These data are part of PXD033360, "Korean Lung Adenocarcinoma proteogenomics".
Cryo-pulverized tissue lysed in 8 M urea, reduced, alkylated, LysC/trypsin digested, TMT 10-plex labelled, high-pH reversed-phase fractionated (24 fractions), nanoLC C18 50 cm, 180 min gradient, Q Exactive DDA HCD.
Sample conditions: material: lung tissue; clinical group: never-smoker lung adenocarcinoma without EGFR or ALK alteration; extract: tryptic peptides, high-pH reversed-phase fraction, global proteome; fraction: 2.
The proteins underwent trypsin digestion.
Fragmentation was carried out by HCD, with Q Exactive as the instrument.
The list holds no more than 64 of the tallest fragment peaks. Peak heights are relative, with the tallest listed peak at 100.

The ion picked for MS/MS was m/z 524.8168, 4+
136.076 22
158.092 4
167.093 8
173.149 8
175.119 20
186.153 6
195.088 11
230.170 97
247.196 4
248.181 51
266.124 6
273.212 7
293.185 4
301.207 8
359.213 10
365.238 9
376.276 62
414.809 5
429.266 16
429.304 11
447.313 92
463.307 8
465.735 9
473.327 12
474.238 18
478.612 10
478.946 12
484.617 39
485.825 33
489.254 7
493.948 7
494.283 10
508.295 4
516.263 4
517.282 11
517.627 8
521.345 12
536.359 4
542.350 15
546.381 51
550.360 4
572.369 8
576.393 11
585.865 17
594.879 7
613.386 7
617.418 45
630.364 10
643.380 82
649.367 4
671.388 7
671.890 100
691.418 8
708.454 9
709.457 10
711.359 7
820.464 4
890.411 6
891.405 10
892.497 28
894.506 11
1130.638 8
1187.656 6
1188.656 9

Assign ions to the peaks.
internal-GH-CO 167.09, internal-GH 195.09, intact tag 230.17, internal-GHA 266.12, a_1 273.21, b_1 301.21, y_1 376.28, b_2 429.27, y_2-H2O 429.30, y_2 447.31, b_5++ 485.83, b_10+++ 493.95, b_10+++ 13C 494.28, b_11+++ 517.63, b_6++ 521.35, b_3 542.35, y_3 546.38, b_7++ 585.87, b_4 613.39, y_4 617.42, b_8++ 643.38, b_9++ 671.89

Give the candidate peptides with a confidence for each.
[TMT6plex]-AQLAK[TMT6plex]AEDGHAVAK[TMT6plex]
P(correct): 99%

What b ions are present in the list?
b1, b2, b3, b4, b5, b6, b7, b8, b9, b10 and b11.

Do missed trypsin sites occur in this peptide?
1: after K5.

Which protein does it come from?
Lamin-B2 (LMNB2, Q03252), residues 182 to 195.